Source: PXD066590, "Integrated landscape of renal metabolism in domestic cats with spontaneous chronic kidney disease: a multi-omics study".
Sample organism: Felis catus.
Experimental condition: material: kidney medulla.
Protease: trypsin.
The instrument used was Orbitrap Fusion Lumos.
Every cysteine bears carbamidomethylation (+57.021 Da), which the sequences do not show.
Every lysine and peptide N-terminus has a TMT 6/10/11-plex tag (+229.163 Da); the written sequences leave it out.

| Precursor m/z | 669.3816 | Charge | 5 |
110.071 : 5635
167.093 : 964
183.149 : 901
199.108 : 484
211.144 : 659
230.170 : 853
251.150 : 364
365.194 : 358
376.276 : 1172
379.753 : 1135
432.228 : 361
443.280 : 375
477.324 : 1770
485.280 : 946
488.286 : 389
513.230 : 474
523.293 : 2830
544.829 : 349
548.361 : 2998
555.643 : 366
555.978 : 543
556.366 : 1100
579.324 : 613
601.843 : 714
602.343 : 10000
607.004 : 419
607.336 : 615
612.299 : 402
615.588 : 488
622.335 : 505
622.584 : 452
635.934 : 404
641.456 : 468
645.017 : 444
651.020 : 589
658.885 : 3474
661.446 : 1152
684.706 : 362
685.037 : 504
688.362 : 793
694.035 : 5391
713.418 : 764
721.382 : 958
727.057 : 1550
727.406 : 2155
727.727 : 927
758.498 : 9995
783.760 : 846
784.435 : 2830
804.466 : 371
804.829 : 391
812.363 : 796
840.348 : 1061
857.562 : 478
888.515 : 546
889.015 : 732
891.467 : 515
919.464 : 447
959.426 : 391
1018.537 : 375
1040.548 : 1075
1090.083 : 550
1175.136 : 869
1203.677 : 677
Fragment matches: 376.276 is y1 | 477.324 is y2 | 548.361 is y3 | 661.446 is y4 | 758.498 is y5 | 379.753 is y5 2+ | 857.562 is y6 | 804.466 is y13 2+ | 888.515 is y15 2+ | 432.228 is b2 | 488.286 is b4 2+ | 544.829 is b5 2+ | 1203.677 is b6 | 602.343 is b6 2+ | 658.885 is b7 2+ | 485.280 is b8 3+ | 784.435 is b9 2+ | 523.293 is b9 3+ | 555.643 is b10 3+ | 579.324 is b11 3+ | 651.020 is b13 3+ | 1040.548 is b14 2+ | 694.035 is b14 3+ | 1090.083 is b15 2+ | 727.057 is b15 3+ | 1175.136 is b17 2+ | 783.760 is b17 3+ | 183.149 is int(PL-CO) | 211.144 is int(PL) | 251.150 is int(IH) | 365.194 is int(IHN) | 513.230 is int(PATNE) | 612.299 is int(PATNEV) | 110.071 is imm(H) | 230.170 is cleaved tag | 555.978 is b10 3+ isotope | 889.015 is y15 2+ isotope
Match: SDKWIDIHNPATNEVIGHVPLATK (99%)
Modifications: only the fixed ones
Mass error: +0.4 ppm
Intensity explained: 78%
Protein match: methylmalonate-semialdehyde dehydrogenase (CoA acylating) (ALDH6A1, A0ABI8AAA9)
Protein positions: 88-111
Residues whose order the peaks leave open: S1-D2, K3-W4, T12-N13, I16-G17